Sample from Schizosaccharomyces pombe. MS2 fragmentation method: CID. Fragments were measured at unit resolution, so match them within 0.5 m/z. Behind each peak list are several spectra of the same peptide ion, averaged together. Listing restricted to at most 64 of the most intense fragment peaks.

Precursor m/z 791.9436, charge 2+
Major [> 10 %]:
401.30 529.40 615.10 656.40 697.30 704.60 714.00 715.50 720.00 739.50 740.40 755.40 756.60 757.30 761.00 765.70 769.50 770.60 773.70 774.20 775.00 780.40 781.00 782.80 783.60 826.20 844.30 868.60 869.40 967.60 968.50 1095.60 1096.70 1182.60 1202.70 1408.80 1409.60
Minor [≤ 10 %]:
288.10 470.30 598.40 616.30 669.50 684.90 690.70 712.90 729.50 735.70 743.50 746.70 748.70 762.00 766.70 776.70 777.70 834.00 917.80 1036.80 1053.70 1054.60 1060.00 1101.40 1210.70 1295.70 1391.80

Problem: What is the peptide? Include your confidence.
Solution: SAVTEQVEPIQLIR, almost certain

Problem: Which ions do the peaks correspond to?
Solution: y2 (288.10), y3 (401.30), b5-H2O (470.30), y4 (529.40), b6-H2O (598.40), b6 (616.30), b7-H2O (697.30), y12^2 (712.90), b7 (715.50), y6 (739.50), y6 isotope (740.40), y13^2 (748.70), parent-H2O^2 (782.80), b8 (844.30), y7 (868.60), y7 isotope (869.40), y8 (967.60), y8 isotope (968.50), b10 (1054.60), y9 (1095.60), y9 isotope (1096.70), b11 (1182.60), b12 (1295.70), b13-NH3 (1391.80), b13 (1408.80)

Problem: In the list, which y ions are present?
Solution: y2, y3, y4, y6, y7, y8, y9, y12 and y13.

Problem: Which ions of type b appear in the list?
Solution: b6, b7, b8, b10, b11, b12 and b13.

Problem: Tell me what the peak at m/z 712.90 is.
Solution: Identity of m/z 712.90: y12^2 - the last 12 residues (VTEQVEPIQLIR), charge 2+.